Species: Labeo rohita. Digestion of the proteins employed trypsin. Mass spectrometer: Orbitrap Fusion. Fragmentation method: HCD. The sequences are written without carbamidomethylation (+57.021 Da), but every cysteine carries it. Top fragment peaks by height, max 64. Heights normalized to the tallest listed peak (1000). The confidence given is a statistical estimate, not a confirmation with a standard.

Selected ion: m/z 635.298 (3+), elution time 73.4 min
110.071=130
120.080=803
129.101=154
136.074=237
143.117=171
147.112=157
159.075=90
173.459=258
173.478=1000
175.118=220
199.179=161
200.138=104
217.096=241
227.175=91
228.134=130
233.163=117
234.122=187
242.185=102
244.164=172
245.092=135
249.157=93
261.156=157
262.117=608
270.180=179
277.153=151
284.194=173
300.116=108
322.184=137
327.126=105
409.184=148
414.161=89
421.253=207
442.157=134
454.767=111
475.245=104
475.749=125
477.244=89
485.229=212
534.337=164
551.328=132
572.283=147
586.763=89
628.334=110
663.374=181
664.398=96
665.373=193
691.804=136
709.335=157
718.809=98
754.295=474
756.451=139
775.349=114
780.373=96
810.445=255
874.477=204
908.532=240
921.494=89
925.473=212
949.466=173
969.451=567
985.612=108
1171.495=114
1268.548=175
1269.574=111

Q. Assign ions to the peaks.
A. imm. H (110.071), imm. F (120.080), imm. Y (136.074), y1+ (175.118), a2+ (234.122), b2-NH3+ (245.092), b2+ (262.117), internal PSD (300.116), b3+ (409.184), internal NPSD (414.161), y7++ (485.229), y4+ (572.283), y11++ (691.804), y5+ (709.335), y7+ (969.451), y10+ (1268.548)

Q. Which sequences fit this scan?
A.
1. FNFLNPSDPYHAYYR (firm)
Probably co-isolated: ESQDFEIVFR, charge 2, m/z 635.31; its peaks: y2+ (322.184), y3+ (421.253), y4+ (534.337), y5+ (663.374), y6+ (810.445), y7+ (925.473)